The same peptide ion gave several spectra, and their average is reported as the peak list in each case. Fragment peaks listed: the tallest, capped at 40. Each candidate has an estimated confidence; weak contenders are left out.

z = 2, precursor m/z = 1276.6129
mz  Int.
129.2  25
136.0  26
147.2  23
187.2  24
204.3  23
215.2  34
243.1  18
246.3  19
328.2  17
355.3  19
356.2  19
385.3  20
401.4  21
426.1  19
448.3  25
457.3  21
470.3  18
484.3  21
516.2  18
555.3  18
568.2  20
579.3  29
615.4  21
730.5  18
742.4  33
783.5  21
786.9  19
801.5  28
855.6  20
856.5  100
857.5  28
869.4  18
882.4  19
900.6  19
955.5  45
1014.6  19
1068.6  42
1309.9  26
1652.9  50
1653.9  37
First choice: DVLESADAVNNN[Deamidated]QLLVNYMSDVK
Est. probability: 55%
Other contenders: DVLESADAVNN[Deamidated]NQLLVNYMSDVK (confidence 15%); DVLESADAVN[Deamidated]NNQLLVNYMSDVK (confidence 15%); DVLESADAVNNNQ[Deamidated]LLVNYMSDVK (confidence 10%)
Peak labels (first sequence):
129.2  y1-H2O
136.0  immonium Y
147.2  y1
187.2  a2
215.2  b2
246.3  y2
328.2  b3
448.3  y4
457.3  b4
516.2  a5
579.3  y5
615.4  b6
730.5  b7
742.4  y6
783.5  b8-H2O
801.5  b8
856.5  y7
857.5  y7 13C
882.4  b9-H2O
900.6  b9
955.5  y8
1014.6  b10
1068.6  y9
1309.9  y11
1652.9  y14
1653.9  y14 13C

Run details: The sample was taken from Zea mays. The method of fragmentation was HCD. Fragment m/z values are accurate only to about 0.5.